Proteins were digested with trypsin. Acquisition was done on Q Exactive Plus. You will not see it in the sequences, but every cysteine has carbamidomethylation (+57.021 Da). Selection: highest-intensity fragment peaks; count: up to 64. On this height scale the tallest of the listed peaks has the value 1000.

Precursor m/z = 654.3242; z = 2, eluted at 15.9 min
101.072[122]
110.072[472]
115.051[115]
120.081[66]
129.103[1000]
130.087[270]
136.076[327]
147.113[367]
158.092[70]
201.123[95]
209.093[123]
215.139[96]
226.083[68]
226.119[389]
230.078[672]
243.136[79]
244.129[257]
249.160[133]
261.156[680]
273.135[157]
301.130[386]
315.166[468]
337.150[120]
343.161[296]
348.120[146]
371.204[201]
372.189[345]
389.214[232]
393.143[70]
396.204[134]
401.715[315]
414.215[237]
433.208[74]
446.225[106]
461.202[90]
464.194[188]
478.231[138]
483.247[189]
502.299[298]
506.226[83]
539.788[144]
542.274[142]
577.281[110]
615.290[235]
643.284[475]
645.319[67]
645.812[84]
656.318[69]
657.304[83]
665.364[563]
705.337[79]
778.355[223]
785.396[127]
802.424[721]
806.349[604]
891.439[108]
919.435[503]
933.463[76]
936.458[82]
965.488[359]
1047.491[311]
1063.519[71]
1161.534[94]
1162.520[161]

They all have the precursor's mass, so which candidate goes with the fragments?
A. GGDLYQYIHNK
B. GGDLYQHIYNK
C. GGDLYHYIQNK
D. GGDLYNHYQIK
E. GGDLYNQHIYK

C, that is, GGDLYHYIQNK. Tally of matched b and y ions: 13 for A, 13 for B, 19 for C, 11 for D and 11 for E.

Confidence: 0.99
Peak identities: y1 147.113 | y2 261.156 | y3 389.214 | y4 502.299 | y5 665.364 | y6 802.424 | y6²⁺ 401.715 | y7 965.488 | y7²⁺ 483.247 | y8²⁺ 539.788 | b2 115.051 | b3 230.078 | b4 343.161 | b5 506.226 | b6 643.284 | b7 806.349 | b8 919.435 | b9 1047.491 | b10 1161.534 | y1-H2O 129.103 | y1-NH3 130.087 | y2-NH3 244.129 | y3-H2O 371.204 | y3-NH3 372.189 | y6-NH3 785.396 | a4 315.166 | a5 478.231 | a6 615.290 | a7 778.355 | a8 891.439 | precursor-H2O²⁺ 645.319 | precursor-NH3²⁺ 645.812 | YH-CO internal 273.135 | YH internal 301.130 | LYH internal 414.215 | YHY internal 464.194 | HYIQ internal 542.274 | LYHY internal 577.281 | Q immonium 101.072 | H immonium 110.072 | Y immonium 136.076